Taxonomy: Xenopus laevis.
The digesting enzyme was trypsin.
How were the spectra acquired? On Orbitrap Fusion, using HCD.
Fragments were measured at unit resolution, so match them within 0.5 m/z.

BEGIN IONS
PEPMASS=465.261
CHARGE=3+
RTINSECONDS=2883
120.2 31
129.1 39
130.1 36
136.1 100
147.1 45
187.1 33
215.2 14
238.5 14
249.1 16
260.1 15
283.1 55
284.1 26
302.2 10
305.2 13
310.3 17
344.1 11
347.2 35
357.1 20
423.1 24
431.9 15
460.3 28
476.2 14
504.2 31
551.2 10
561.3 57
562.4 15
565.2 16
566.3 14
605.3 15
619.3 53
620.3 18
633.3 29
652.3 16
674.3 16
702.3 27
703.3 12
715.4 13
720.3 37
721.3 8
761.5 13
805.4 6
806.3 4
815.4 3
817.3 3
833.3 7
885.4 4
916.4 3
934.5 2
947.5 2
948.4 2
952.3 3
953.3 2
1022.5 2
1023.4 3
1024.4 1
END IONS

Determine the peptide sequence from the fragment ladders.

The precursor has m/z 465.261 and charge 3+, which gives a neutral mass of 1392.761 Da.

The y series is read from the C-terminus and starts from water plus a proton (19.018):
y1 147.1: +128.1 = K/Q
y2 260.1: +113.0 = L/I
y3 347.2: +87.1 = S
y4 460.3: +113.1 = L/I
y5 561.3: +101.0 = T
y6 674.3: +113.0 = L/I
y7 761.5: +87.2 = S
The whole peptide (MH+) lies 632.3 above the last y ion, matching unidentified residues

b series read N-terminus first; origin at a proton (1.007):
b ion 357.1: +356.1 = unidentified residues
b ion 504.2: +147.1 = F
b ion 633.3: +129.1 = E
b ion 720.3: +87.0 = S
b ion 833.3: +113.0 = L/I
b ion 934.5: +101.2 = T

Putting the steps together: (356.1 Da)FESLTLSL(K/Q). This is not a full sequence. Leu and Ile weigh the same, so both are written L.

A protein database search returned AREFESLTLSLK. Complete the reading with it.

356.1 = ARE (calculated 356.181)
Peptide mass: 1392.761 Da (calculated).

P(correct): 99%
Fragment matches: Imm-F (120.2), y1-H2O (129.1), y1 (147.1), y2 (260.1), y3 (347.2), b3 (357.1), y4 (460.3), a4 (476.2), b4 (504.2), y5 (561.3), y5 isotope (562.4), a5 (605.3), b5 (633.3), y6 (674.3), b6-H2O (702.3), b6-H2O isotope (703.3), b6 (720.3), b6 isotope (721.3), y7 (761.5), a7 (805.4), b7-H2O (815.4), b7 (833.3), b8-H2O (916.4), b8 (934.5)